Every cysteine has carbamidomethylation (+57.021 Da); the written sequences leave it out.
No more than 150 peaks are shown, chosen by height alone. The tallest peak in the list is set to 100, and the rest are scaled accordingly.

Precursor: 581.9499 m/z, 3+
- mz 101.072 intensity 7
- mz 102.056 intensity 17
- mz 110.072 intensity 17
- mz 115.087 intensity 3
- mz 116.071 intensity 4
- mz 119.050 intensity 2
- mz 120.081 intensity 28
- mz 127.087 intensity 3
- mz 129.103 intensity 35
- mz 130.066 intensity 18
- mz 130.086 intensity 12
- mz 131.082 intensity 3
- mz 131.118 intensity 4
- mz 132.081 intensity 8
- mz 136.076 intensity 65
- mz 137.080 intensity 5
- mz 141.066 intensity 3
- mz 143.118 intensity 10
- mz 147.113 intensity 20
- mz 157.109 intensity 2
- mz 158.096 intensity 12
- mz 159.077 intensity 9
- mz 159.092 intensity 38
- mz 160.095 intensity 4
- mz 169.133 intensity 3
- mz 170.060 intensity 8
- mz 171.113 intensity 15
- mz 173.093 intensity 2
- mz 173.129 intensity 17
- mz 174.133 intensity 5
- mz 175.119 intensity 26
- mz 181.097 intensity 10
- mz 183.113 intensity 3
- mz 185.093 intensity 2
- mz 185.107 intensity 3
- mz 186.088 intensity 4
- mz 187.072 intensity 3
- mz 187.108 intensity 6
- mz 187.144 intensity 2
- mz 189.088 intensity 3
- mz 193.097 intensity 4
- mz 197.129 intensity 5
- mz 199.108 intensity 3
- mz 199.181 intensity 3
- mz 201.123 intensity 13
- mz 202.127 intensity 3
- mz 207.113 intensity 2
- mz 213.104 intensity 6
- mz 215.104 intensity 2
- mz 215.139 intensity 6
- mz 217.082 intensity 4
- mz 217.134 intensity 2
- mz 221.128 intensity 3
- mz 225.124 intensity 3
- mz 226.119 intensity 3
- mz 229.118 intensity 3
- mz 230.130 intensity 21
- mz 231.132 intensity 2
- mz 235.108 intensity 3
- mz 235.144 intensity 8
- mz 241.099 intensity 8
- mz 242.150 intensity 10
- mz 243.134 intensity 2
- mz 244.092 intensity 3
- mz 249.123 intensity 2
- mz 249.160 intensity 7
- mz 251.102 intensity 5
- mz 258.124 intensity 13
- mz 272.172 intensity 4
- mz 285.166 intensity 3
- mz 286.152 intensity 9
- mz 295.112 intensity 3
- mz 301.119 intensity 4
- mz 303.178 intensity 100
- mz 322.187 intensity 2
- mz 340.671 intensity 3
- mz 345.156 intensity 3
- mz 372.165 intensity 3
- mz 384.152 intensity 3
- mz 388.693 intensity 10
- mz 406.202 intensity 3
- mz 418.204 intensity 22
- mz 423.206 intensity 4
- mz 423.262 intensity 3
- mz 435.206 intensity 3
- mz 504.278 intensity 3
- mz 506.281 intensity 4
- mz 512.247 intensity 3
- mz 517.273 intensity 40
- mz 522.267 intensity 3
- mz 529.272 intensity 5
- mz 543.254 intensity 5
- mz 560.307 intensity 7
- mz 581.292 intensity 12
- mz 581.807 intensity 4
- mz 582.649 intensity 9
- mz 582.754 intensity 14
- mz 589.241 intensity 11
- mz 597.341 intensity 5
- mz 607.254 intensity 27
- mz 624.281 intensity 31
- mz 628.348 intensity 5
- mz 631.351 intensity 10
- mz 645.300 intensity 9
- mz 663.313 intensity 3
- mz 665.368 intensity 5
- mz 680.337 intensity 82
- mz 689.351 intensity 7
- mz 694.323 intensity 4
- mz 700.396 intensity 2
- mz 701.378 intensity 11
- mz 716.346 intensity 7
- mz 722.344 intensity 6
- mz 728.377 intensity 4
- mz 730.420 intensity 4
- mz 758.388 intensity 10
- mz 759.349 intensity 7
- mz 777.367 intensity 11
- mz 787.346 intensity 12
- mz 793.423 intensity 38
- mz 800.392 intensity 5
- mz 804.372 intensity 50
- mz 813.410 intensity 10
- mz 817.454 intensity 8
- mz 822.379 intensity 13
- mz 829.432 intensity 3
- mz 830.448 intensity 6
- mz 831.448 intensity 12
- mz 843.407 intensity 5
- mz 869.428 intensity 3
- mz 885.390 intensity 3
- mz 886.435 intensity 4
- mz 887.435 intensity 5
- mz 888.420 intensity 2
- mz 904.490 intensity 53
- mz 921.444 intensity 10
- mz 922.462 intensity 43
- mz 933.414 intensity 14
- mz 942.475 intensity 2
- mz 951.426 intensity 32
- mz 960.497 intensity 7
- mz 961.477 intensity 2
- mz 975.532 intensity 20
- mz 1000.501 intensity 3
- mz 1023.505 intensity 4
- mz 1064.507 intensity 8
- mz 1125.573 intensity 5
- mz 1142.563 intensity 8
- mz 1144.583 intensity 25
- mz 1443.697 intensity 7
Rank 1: KFM[Oxidation]SNPTEIYVDQR
Probability: 0.99
Alternatives: n/a
Modifications: oxidation on M3
Monoisotopic mass: 1742.8298 Da
Mass error: -1.1 ppm
Share of listed intensity explained: 47%
Cleavages seen: 10 of 13
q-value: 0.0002
Taxon: Trypanosoma brucei
Precursor neutral mass: 1742.828 Da
Order taken from the database: K1-M3, S4-N5
Identified fragments:
mz,ion
101.072,imm. Q
102.056,imm. E
120.081,imm. F
136.076,imm. Y
137.080,imm. Y isotope
157.109,y1-H2O
171.113,int. PT-CO
175.119,y1
181.097,int. PT-H2O
187.108,int. VD-CO
199.108,int. PT
215.104,int. VD
215.139,int. EI-CO
225.124,int. EI-H2O
243.134,int. EI
244.092,int. DQ
285.166,y2-H2O
286.152,y2-NH3
295.112,int. FM[Oxidation]
303.178,y2
340.671,y5++
418.204,y3
423.206,b3
517.273,y4
607.254,b5-NH3
624.281,b5
663.313,y5-NH3
680.337,y5
758.388,b7-CH4SO
793.423,y6
804.372,b7-H2O
822.379,b7
922.462,y7
933.414,b8-H2O
951.426,b8
1023.505,y8
1064.507,b9

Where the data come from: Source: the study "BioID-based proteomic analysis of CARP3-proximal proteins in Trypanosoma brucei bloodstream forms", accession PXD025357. The specimen is from Trypanosoma brucei. Recorded for this sample: material: cells; time: bloodstream form. Proteins were subjected to digestion with trypsin. The spectra were recorded on Q Exactive. Fragments with a clear isotope pattern were recalculated as singly charged ions.